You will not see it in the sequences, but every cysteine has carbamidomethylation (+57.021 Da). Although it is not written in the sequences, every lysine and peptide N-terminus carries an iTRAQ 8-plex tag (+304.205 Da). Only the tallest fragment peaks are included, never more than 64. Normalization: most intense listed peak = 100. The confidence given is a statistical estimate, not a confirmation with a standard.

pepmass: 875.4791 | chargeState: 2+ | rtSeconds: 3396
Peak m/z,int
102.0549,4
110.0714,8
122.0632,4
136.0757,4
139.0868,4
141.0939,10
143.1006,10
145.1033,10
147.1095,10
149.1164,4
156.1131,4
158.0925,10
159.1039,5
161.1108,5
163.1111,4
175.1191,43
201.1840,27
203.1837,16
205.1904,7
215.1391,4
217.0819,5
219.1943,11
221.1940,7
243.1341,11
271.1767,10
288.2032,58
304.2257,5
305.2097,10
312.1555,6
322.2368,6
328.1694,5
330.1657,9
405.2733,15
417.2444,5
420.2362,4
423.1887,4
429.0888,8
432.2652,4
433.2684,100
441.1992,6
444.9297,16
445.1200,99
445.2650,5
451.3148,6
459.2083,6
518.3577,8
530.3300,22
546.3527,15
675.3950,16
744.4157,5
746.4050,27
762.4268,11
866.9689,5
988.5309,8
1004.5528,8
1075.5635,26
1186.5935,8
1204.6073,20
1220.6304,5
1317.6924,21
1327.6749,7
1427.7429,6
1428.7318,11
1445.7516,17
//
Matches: {"QIESLESELELR": 0.99}
Precursor mass error: -1.5 ppm
Intensity explained: 58%
Bond coverage: 9 of 11
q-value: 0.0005
Order not shown by the fragments: L5-E6, S7-E8
Peak annotations: 433.2684 b1, 288.2032 y2, 175.1191 y1, 746.4050 y6, 1075.5635 y9, 530.3300 y4, 1317.6924 y11, 1204.6073 y10, 675.3950 b3, 546.3527 b2, 405.2733 a1, 762.4268 b4, 243.1341 int. IE, 158.0925 y1-17, 271.1767 y2-17, 305.2097 intact tag, 330.1657 int. IES, 1004.5528 b6, 518.3577 a2, 1186.5935 y10-18, 988.5309 y8, 312.1555 int. IES-18, 459.2083 int. ESLE, 744.4157 b4-18, 866.9689 precursor-17^2, 1220.6304 b8, 417.2444 y3, 217.0819 int. ES, 102.0549 imm(E), 215.1391 int. IE-28

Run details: This one is from Rattus rattus. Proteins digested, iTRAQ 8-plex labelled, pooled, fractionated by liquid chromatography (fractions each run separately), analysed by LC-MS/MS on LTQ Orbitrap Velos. Sample details: material: INS-1E insulinoma cells; strain: INS-1E. Protein digestion was performed with trypsin. Instrument used: LTQ Orbitrap Velos. Fragmentation used: HCD.